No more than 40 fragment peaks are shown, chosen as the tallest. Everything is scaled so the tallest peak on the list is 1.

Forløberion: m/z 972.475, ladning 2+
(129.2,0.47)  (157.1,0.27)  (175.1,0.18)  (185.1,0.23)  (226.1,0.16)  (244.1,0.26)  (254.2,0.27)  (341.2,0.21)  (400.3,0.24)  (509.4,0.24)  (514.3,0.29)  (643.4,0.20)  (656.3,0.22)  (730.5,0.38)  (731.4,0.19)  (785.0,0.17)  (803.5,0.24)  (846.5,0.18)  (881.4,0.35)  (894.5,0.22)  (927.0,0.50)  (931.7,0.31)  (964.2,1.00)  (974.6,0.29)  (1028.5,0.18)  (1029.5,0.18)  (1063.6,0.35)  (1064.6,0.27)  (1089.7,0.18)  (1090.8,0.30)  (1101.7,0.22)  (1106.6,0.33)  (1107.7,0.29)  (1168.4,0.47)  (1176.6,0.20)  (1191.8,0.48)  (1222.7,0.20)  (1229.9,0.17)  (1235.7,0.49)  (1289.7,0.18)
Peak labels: 244.1 is y2, 400.3 is y3, 514.3 is y4, 643.4 is y5, 730.5 is y6, 881.4 is y7, 1028.5 is y8, 894.5 is y15 2+, 254.2 is b2, 509.4 is b5, 656.3 is b6, 803.5 is b7, 1063.6 is b9, 129.2 is a1 or y1-H2O, 226.1 is y2-H2O or a2, 731.4 is y6 M+1, 1064.6 is b9 M+1
Putative peptide: RPPSAFFLFC[Trioxidation]SENRPK (90%)
Matched intensity: 39%; Bond coverage: 12 of 15; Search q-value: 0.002; Protein's organism: Mus musculus

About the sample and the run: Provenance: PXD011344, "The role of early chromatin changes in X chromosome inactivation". Source species: Mus musculus. The sample: strain: TX1072 female embryonic stem cell line or derived clone; material: embryonic stem cell nuclear extract; extract: anti-FLAG immunoprecipitation, on-bead digest. The peptides result from digestion with trypsin. These are HCD spectra acquired on Orbitrap Fusion. Fragment m/z values are accurate only to about 0.5.